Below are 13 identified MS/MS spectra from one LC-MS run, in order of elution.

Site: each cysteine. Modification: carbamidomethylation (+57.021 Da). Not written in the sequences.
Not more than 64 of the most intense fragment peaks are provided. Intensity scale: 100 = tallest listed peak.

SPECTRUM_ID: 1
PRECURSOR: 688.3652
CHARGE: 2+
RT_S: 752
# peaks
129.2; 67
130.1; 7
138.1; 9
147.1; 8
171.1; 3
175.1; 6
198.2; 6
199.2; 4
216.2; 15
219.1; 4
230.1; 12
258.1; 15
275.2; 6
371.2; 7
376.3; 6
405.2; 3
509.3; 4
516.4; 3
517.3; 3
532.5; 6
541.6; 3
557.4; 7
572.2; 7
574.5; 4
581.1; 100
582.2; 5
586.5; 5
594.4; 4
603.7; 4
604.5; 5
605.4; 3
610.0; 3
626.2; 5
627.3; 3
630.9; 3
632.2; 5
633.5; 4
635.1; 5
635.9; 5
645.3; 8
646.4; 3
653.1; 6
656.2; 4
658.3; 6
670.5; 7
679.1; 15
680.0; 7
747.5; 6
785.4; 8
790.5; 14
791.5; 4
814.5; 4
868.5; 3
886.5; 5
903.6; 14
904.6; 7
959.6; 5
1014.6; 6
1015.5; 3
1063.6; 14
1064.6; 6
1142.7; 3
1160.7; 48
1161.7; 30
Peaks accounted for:
y1-18 129.2
y1 147.1
b2-18 198.2
b2 216.2
y2-17 258.1
y2 275.2
y3 376.3
y9^2 532.5
y10^2 581.1
y5 604.5
p-18^2 679.1
y7 790.5
y7 iso1 791.5
y8-17 886.5
y8 903.6
y8 iso1 904.6
y9 1063.6
y9 iso1 1064.6
y10-18 1142.7
y10 1160.7
y10 iso1 1161.7
Interpretation: SKPCLGEEVTKK
How sure: 0.99
Alternative assignments: -
Elemental formula: C58H102N16O20S; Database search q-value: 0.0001; Source protein: Uncharacterized protein (A0A913XSL4); Species: Exaiptasia diaphana

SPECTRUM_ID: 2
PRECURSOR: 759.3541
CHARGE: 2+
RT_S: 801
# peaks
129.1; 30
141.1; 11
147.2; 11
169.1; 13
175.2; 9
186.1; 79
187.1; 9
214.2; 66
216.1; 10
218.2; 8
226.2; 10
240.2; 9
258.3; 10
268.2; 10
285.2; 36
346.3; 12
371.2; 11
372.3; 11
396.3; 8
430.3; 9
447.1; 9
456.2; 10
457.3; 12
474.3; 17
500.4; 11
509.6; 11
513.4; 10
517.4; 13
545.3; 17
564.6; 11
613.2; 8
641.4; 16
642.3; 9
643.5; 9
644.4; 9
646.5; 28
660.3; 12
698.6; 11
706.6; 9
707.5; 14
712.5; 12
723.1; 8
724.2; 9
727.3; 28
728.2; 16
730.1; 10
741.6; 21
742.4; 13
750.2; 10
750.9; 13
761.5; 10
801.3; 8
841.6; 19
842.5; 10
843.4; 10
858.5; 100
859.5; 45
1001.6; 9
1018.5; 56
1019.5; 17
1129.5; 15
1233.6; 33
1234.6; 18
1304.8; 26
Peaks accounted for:
y1 147.2
a2 186.1
b2 214.2
y2 218.2
b3-17 268.2
b3 285.2
y3 346.3
b4 372.3
y4-17 457.3
y4 474.3
b5 500.4
y5 545.3
y6 646.5
b6 660.3
y7 761.5
y8 858.5
y8 iso1 859.5
y9 1018.5
y9 iso1 1019.5
y10-17 1129.5
y11 1233.6
y11 iso1 1234.6
y12 1304.8
Interpretation: NVASQCPDTAQQAK
How sure: 0.99
Alternative assignments: -
Elemental formula: C60H100N20O24S; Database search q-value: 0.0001; Source protein: Talin (A0A913YQ65); Species: Exaiptasia diaphana

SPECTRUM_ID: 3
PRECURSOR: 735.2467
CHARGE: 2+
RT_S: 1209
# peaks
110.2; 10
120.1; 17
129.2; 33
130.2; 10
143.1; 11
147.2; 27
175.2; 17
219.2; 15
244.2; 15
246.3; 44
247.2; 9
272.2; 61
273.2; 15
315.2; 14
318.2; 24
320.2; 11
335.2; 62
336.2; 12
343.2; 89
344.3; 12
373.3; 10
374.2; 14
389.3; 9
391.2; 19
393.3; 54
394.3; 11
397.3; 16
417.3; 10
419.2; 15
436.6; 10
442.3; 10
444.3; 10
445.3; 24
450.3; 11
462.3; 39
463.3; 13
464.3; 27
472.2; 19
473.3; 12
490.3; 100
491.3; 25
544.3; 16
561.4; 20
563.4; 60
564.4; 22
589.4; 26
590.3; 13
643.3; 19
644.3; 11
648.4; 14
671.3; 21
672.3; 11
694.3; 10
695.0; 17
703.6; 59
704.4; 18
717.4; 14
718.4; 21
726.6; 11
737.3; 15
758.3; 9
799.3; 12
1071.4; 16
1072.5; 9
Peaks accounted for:
H immonium 110.2
F immonium 120.1
y1 175.2
a2 244.2
b2 272.2
y2-17 318.2
y2 335.2
a3 391.2
b3 419.2
y3 450.3
b5 671.3
b5 iso1 672.3
y5-18 694.3
p-18^2 726.6
b6 758.3
y6 799.3
Interpretation: [Gln->pyro-Glu]-QCFDHSM[Oxidation]DDCR
How sure: 0.99
Alternative assignments: -
Elemental formula: C56H80N18O23S3; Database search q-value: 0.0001; Source protein: Uncharacterized protein (A0A913X4R9); Species: Exaiptasia diaphana

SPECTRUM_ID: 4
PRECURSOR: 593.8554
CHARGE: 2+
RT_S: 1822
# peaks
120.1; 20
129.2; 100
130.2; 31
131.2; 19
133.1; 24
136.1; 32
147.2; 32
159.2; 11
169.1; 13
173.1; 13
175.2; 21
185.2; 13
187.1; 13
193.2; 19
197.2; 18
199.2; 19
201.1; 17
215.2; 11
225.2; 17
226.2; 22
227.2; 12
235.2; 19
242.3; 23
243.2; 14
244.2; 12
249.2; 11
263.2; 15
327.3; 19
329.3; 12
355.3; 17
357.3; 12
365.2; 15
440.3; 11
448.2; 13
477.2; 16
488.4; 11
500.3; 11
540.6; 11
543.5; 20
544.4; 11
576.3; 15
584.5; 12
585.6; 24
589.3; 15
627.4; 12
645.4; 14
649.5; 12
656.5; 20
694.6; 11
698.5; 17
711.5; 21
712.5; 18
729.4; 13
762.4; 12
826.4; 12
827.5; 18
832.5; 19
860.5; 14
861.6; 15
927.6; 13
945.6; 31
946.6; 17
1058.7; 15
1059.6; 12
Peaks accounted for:
y1-18 129.2
y1 147.2
b2-17 225.2
b2 242.3
a3 327.3
b3 355.3
y5 589.3
b6 711.5
b7 826.4
y7 832.5
b8 927.6
y8 945.6
y8 iso1 946.6
y9 1058.7
y9 iso1 1059.6
Interpretation: KLINEIDTIK
How sure: 0.99
Alternative assignments: -
Elemental formula: C53H95N13O17; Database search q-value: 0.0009; Source protein: BRO1 domain-containing protein (A0A913YFW3); Species: Exaiptasia diaphana

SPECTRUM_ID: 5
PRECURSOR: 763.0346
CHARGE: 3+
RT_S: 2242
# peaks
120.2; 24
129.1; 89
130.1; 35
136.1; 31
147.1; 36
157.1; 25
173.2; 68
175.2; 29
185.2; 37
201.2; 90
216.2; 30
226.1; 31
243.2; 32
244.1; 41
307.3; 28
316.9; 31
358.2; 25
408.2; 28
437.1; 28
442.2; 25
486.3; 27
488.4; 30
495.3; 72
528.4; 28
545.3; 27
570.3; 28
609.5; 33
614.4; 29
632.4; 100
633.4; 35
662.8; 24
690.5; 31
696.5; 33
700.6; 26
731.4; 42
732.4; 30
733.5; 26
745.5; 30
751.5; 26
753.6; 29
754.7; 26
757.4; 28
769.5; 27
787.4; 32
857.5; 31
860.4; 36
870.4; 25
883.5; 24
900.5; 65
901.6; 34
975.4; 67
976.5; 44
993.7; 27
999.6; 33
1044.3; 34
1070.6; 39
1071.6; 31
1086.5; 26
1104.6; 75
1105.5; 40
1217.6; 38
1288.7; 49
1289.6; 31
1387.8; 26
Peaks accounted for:
y1-18 129.1
y1 147.1
a2 173.2
b2 201.2
y2 307.3
y5^2 316.9
y3 408.2
y8^2 488.4
y4 495.3
b5-17 528.4
b5 545.3
y10^2 609.5
y5-18 614.4
y5 632.4
y5 iso1 633.4
y17^3 662.8
y18^3 696.5
y6 731.4
p-18^3 757.4
b7-18 769.5
b7 787.4
y7 860.4
b8-17 883.5
b8 900.5
b8 iso1 901.6
y8 975.4
y8 iso1 976.5
y17^2 993.7
b9 999.6
y18^2 1044.3
b10 1070.6
b10 iso1 1071.6
y9-18 1086.5
y9 1104.6
y9 iso1 1105.5
y10 1217.6
y11 1288.7
y11 iso1 1289.6
y12 1387.8
Interpretation: AETNENKIVALEDEVHSTCK
How sure: 0.99
Alternative assignments: -
Elemental formula: C94H155N27O37S; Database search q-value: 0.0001; Source protein: Tropomyosin (A0A913X382); Species: Exaiptasia diaphana

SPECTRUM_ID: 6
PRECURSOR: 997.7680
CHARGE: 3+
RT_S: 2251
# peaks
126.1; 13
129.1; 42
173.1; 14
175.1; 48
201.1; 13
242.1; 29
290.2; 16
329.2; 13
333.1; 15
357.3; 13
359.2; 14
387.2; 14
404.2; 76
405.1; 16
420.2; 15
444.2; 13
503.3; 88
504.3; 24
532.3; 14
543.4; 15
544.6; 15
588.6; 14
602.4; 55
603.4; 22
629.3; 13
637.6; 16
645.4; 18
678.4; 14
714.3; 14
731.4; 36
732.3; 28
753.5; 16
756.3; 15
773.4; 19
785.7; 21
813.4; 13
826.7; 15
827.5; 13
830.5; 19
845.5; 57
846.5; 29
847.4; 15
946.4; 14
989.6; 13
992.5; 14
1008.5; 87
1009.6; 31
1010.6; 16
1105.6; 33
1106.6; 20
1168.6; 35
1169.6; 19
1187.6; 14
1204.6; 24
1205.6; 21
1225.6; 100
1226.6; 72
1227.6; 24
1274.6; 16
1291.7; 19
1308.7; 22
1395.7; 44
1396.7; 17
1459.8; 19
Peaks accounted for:
y1 175.1
b2 242.1
y2 290.2
b3 357.3
y3-17 or b7^2 387.2
y3 404.2
y3 iso1 405.1
b4 444.2
y4 503.3
y4 iso1 504.3
y5 602.4
y5 iso1 603.4
b6 645.4
y6 731.4
b7-17 756.3
b7 773.4
b8-17 813.4
b8 830.5
y7 845.5
y7 iso1 846.5
b18^2 or y17-18^2 992.5
y8 1008.5
y8 iso1 1009.6
b10 1105.6
b10 iso1 1106.6
y9 1168.6
y9 iso1 1169.6
b11-17 1187.6
b11 1204.6
b11 iso1 1205.6
y10 1225.6
y10 iso1 1226.6
y22^2 or b12-17 1274.6
b12 1291.7
y12 1459.8
Interpretation: IKDSSNQGCDVSLQSM[Oxidation]GCYNEVVNDR
How sure: 0.99
Alternative assignments: -
Elemental formula: C118H191N37O48S3; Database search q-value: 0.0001; Source protein: WSC domain-containing protein (A0A913XL14); Species: Exaiptasia diaphana

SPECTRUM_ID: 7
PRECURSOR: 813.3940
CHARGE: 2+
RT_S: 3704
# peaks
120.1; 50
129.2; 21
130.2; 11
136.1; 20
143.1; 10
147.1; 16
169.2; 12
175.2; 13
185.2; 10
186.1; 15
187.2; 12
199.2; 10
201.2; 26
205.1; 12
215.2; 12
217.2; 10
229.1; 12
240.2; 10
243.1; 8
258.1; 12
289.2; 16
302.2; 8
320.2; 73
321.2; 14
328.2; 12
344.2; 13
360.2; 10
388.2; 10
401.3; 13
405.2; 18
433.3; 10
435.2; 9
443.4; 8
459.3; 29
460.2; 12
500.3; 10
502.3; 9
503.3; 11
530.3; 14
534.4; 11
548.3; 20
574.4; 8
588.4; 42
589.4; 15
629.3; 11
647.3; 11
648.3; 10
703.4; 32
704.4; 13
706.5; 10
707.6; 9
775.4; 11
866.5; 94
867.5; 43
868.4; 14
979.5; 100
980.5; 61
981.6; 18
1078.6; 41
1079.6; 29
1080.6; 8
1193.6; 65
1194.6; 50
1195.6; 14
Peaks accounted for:
Y immonium 136.1
y1 175.2
b2 205.1
y3 289.2
b3-18 302.2
b3 320.2
a4 405.2
b4 433.3
y5 459.3
y5 iso1 460.2
b5-18 530.3
b5 548.3
y6 588.4
y6 iso1 589.4
b6-18 629.3
b6 647.3
y7 703.4
y7 iso1 704.4
y8 866.5
y8 iso1 867.5
y9 979.5
y9 iso1 980.5
y10 1078.6
y10 iso1 1079.6
y11 1193.6
y11 iso1 1194.6
Interpretation: FGDIDVIYDEGIGGR
How sure: 0.99
Alternative assignments: -
Elemental formula: C72H108N18O25; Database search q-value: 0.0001

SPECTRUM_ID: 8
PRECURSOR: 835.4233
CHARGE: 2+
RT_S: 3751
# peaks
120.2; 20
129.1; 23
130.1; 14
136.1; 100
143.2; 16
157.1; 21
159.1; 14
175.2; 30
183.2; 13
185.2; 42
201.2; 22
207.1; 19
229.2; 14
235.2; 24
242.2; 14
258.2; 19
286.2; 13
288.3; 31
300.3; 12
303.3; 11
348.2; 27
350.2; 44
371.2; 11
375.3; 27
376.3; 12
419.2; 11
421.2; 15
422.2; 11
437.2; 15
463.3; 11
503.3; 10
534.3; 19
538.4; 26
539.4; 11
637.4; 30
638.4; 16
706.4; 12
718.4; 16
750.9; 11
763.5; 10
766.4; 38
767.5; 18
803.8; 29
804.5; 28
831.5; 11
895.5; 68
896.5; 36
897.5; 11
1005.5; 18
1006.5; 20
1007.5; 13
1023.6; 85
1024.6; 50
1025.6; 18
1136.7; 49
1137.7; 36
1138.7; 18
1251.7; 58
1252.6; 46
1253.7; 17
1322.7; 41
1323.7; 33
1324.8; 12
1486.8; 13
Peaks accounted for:
Y immonium 136.1
y1-18 or a2 157.1
y1 175.2
b2 185.2
y2 288.3
b3 348.2
y3 375.3
b4 419.2
y8-18^2 503.3
b5 534.3
y4 538.4
y4 iso1 539.4
y5 637.4
y5 iso1 638.4
y6 766.4
y6 iso1 767.5
y7 895.5
y7 iso1 896.5
y8-18 or a9 1005.5
y8-17 1006.5
y8-17 iso1 1007.5
y8 1023.6
y8 iso1 1024.6
y9 1136.7
y9 iso1 1137.7
y10 1251.7
y10 iso1 1252.6
y11 1322.7
y11 iso1 1323.7
Interpretation: IAYADLQEEVYSLR
How sure: 0.99
Alternative assignments: -
Elemental formula: C75H116N18O25; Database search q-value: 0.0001; Source protein: Coronin (A0A913Y0U1); Species: Exaiptasia diaphana

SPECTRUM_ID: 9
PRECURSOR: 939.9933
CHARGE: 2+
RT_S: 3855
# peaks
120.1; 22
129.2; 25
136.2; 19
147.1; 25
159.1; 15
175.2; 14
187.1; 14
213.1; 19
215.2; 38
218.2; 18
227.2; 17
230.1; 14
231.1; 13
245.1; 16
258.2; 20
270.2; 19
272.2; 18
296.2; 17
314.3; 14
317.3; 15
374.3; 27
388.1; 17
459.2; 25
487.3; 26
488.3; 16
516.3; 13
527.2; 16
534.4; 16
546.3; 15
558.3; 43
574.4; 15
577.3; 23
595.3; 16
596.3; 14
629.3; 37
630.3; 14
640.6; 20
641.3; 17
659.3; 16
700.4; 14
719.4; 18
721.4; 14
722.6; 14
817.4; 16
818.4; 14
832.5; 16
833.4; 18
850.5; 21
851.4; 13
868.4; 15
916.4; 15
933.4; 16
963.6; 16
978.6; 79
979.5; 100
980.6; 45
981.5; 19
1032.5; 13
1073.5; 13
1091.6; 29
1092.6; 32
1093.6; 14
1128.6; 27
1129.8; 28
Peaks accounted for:
y1-18 129.2
y1 147.1
a2 159.1
b2 187.1
y2 218.2
y3 317.3
b5 546.3
y8 850.5
y8 iso1 851.4
b8 916.4
y9 963.6
Interpretation: ADDEDEQLLGHLLIVAK
How sure: 0.90
Alternative assignments: -
Elemental formula: C82H135N21O29; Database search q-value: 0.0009; Source protein: HIT domain-containing protein (A0A913Y323); Species: Exaiptasia diaphana

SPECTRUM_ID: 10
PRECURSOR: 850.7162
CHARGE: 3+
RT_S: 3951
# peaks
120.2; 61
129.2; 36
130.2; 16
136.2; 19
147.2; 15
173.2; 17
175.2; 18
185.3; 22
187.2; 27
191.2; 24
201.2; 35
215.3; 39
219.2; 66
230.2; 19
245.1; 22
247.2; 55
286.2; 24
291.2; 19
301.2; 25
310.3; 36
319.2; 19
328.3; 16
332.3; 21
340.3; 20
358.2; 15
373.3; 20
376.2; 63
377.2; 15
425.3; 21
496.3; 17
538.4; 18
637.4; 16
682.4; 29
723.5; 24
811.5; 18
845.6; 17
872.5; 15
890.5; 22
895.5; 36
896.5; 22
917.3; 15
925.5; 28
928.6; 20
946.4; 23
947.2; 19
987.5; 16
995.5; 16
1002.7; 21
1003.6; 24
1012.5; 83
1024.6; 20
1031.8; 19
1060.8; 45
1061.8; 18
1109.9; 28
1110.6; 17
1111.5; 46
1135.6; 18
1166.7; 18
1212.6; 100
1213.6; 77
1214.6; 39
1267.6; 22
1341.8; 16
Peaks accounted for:
F immonium 120.2
y1-18 129.2
Y immonium 136.2
y1 147.2
a2 219.2
b2 247.2
y2 310.3
b3-18 358.2
b3 376.2
b3 iso1 377.2
y3 425.3
y4 538.4
y6 723.5
y15-18^2 872.5
y8 895.5
y8 iso1 896.5
y16^2 917.3
a9 995.5
y9 1024.6
y18^2 1031.8
y10-17 1135.6
y11 1267.6
Interpretation: MDEINDAFSLFDQEGDGKLDYK
How sure: 0.99
Alternative assignments: -
Elemental formula: C111H164N26O41S; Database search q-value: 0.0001; Source protein: EF-hand domain-containing protein (A0A913X7K1); Species: Exaiptasia diaphana

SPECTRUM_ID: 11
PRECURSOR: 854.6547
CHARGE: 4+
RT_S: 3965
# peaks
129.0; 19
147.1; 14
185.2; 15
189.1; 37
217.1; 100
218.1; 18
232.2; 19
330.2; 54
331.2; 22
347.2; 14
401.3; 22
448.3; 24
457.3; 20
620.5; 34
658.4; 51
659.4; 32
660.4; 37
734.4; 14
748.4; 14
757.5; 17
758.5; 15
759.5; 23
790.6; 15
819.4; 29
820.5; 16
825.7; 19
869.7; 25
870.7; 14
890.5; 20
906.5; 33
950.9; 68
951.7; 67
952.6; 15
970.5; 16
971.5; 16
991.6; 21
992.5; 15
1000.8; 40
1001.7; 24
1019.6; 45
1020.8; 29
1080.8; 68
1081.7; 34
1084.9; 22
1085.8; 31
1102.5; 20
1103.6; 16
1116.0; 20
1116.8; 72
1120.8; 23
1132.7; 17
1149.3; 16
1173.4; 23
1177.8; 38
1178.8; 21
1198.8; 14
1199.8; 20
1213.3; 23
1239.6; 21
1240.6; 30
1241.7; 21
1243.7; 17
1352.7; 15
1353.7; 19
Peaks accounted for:
y1-18 129.0
y1 147.1
y5 620.5
y6 748.4
y7 819.4
y7 iso1 820.5
y8 890.5
b15^2 906.5
b8 970.5
y9 991.6
y9 iso1 992.5
b18^2 1084.9
y11-17 1102.5
y11-17 iso1 1103.6
b19^2 1120.8
b20^2 1149.3
b21^2 1177.8
b22^2 1213.3
Interpretation: ARNELEQELDDLNDRLDEAGGATAAQMDLNK
How sure: 0.99
Alternative assignments: -
Elemental formula: C138H227N43O56S; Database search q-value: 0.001

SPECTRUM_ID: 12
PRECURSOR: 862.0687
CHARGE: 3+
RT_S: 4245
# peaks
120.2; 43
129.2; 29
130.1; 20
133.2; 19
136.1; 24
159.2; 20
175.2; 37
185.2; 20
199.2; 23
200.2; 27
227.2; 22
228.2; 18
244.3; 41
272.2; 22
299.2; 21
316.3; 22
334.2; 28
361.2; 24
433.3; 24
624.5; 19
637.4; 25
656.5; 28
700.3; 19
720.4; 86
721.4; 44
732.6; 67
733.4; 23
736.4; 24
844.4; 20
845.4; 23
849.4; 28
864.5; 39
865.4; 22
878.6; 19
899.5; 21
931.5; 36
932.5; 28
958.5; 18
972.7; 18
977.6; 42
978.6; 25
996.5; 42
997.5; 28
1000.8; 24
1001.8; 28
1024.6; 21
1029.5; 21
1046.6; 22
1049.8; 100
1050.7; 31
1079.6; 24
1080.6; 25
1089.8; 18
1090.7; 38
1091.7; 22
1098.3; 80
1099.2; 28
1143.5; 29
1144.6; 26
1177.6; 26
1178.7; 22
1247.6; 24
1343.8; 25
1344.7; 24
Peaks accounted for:
F immonium 120.2
y1 175.2
b2 185.2
y2-18 272.2
b3 299.2
b12^2 637.4
y11^2 656.5
y6 720.4
y7 849.4
b9-17 958.5
b18-18^2 972.7
y8 996.5
y8 iso1 997.5
b10-17 1029.5
b10 1046.6
y9 1143.5
y9 iso1 1144.6
Interpretation: IANLGQCFAAINPAM[Oxidation]FEPGFEDR
How sure: 0.90
Alternative assignments: -
Elemental formula: C114H170N30O35S2; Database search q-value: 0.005; Source protein: Malate dehydrogenase (A0A913WYX6); Species: Exaiptasia diaphana

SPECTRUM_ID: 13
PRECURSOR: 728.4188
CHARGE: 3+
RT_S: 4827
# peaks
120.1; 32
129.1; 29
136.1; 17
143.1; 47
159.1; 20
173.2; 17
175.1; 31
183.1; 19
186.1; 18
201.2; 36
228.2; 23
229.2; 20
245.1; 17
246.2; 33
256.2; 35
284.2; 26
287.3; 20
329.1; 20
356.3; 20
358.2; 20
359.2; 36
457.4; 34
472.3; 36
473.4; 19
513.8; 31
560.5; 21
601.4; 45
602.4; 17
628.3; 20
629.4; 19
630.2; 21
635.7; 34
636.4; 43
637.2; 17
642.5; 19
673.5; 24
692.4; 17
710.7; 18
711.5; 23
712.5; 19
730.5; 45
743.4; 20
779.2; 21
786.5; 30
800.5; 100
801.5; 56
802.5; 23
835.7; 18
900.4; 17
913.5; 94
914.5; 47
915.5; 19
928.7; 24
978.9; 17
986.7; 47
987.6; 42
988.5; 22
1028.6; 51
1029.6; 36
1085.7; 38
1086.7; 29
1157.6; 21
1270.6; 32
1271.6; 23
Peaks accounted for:
b2 129.1
W immonium 159.1
b3 228.2
b4 329.1
a5 358.2
y5 560.5
y12^2 628.3
y6 673.5
y14^2 779.2
y7 786.5
y15^2 835.7
a9 900.4
y18^2 978.9
y9 986.7
y19^2 1028.6
y10 1085.7
y10 iso1 1086.7
Interpretation: GAVTGQLWDGIVSIILVEGKK
How sure: 0.99
Alternative assignments: -
Elemental formula: C100H167N25O29; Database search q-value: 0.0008

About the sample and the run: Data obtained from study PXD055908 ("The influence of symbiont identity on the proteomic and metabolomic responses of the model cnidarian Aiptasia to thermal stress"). The biological material was derived from Exaiptasia diaphana. Proteins were digested with trypsin. For these measurements the instrument was Orbitrap Fusion Lumos and fragmentation was done by HCD. Fragment m/z values are accurate only to about 0.5.